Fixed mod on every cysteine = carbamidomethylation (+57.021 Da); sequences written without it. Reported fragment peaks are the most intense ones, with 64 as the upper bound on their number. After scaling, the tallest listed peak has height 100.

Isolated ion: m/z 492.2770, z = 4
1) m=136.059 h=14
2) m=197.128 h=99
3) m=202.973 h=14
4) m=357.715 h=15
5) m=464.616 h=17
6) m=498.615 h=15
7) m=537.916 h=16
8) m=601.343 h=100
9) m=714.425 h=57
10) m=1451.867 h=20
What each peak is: y(7)²⁺ 357.715 | y(6) 601.343 | y(7) 714.425
ID: EIVDRLNNANLLGGRSPK
P(correct): 60%
Alternatives: -

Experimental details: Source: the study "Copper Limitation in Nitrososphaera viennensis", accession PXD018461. The sample was obtained from Nitrososphaera viennensis EN76. Enzyme: trypsin. MS/MS acquired on Q Exactive Plus. Peaks come from MaxQuant's processed lists, in which most multiply charged fragments are given as 1+.